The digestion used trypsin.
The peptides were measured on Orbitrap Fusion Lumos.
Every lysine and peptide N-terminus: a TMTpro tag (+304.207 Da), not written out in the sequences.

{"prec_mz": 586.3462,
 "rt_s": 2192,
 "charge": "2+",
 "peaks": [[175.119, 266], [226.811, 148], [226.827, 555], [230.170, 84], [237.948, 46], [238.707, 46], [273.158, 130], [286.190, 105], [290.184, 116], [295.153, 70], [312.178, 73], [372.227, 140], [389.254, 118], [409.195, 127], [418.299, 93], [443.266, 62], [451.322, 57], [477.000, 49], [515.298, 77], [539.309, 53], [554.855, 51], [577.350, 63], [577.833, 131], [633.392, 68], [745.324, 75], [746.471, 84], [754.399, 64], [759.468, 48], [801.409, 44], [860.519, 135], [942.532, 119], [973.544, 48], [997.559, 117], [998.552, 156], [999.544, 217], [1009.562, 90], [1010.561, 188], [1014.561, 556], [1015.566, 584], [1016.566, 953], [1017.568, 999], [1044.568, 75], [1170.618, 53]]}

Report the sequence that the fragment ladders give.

Precursor (2+) at m/z 586.3462: neutral mass 1170.678 Da.

The y ions, taken from the C-terminus, build up from water plus a proton (19.018):
y1 175.119: +156.101 = R
y2 312.178: +137.059 = H
y4 539.309: +227.131 = possibly A + R, or L/I + N, or Q + V (order not shown)
y6 754.399: +215.090 = possibly N + T, or Q + S (order not shown)
How far from the last y ion to MH+? 417.29 = L/I with the terminal +304.21

Reading the b ions from the N-terminus, with a proton (1.007) as the start:
b1 418.299: +417.292 = L/I with the terminal +304.21
b3 633.392: +215.093 = possibly N + T, or Q + S (order not shown)
b4 746.471: +113.079 = L/I
b5 860.519: +114.048 = N
b6 997.559: +137.040 = H
Subtract the last b ion from the whole peptide (MH+, less water): 156.12 = R

Partial sequence: L{215.093}LNHR. L is written for L/I.

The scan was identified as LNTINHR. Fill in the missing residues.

NT weighs 215.091, for the gap of 215.093.
Its calculated mass is 1170.679 Da, and the precursor gives 1170.678.

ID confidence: 98%
Peak assignments: y(1) +R (175.119); y(2) +H (312.178); y(4) +IN (539.309); y(6) +NT (754.399); b(1) +L (418.299); b(3) +NT (633.392); b(4) +I (746.471); b(5) +N (860.519); b(6) +H (997.559); y(2)-NH3 (295.153); y(3)-NH3 (409.195); precursor-H2O(2+) (577.350); precursor-NH3(2+) (577.833)